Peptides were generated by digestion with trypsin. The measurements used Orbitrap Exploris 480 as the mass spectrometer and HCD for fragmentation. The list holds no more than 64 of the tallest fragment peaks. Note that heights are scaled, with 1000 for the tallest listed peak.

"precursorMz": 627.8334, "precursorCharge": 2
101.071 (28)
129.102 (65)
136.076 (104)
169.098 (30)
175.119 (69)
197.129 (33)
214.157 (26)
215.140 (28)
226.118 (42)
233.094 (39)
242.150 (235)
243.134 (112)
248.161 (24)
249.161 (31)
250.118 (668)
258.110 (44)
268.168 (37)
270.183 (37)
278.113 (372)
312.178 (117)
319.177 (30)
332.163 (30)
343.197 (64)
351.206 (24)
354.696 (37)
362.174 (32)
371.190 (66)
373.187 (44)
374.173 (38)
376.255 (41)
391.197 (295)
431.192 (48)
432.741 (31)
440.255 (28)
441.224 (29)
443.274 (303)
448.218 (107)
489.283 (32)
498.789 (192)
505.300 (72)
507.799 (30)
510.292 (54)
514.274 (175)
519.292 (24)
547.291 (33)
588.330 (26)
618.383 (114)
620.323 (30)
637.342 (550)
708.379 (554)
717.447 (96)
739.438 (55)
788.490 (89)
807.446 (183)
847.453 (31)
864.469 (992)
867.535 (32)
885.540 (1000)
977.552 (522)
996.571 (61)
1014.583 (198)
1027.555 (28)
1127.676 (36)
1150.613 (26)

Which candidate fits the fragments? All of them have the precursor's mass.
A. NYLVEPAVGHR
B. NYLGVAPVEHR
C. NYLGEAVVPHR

Pick B, NYLGVAPVEHR.

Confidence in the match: high, 99%
Peak labels: 175.12: y1, 312.18: y2, 441.22: y3, 637.34: y5, 319.18: y5++, 708.38: y6, 354.70: y6++, 807.45: y7, 864.47: y8, 432.74: y8++, 977.55: y9, 489.28: y9++, 278.11: b2, 391.20: b3, 448.22: b4, 547.29: b5, 373.19: b3-H2O, 374.17: b3-NH3, 431.19: b4-NH3, 250.12: a2, 519.29: a5, 169.10: internal-AP, 197.13: internal-PV, 268.17: internal-VAP, 270.18: internal-LGV, 136.08: Imm-Y
Likely interfering peptide: GAIEPAVLEKTK, 2+, precursor 628.37. Ions: 242.15: b3, 248.16: y2, 371.19: b4, 376.26: y3, 505.30: y4, 618.38: y5, 717.45: y6, 788.49: y7, 885.54: y8, 1014.58: y9